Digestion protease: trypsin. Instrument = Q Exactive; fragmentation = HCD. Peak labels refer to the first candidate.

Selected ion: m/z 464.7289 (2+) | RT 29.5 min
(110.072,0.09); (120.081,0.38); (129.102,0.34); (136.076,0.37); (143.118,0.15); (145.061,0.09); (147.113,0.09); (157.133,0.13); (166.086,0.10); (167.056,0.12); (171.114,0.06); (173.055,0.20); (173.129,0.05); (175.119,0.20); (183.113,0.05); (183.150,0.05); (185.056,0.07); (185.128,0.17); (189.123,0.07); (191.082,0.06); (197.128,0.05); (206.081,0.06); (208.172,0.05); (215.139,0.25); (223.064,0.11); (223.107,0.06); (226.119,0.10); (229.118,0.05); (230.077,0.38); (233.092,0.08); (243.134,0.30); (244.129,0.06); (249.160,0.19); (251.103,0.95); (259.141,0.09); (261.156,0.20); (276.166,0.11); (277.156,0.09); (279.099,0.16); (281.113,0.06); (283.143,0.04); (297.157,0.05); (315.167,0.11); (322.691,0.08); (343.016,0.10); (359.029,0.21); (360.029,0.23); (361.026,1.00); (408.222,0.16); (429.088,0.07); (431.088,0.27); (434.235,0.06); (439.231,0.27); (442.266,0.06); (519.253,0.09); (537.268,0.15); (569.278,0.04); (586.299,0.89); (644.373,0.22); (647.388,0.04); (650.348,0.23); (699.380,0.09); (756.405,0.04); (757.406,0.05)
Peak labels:
| m/z | ion |
|---|---|
| 175.12 | y1 |
| 276.17 | y2 |
| 439.23 | y3 |
| 586.30 | y4 |
| 699.38 | y5 |
| 756.41 | y6 |
| 173.06 | b2 |
| 230.08 | b3 |
| 259.14 | y2-NH3 |
| 569.28 | y4-NH3 |
| 145.06 | a2 |
| 120.08 | immonium F |
| 136.08 | immonium Y |
Best hit: DGGIFYTR, probability 99%
Chemical formula: C42H61N11O13
Explained intensity: 29%
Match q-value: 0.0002
Order not shown by the fragments: D1-G2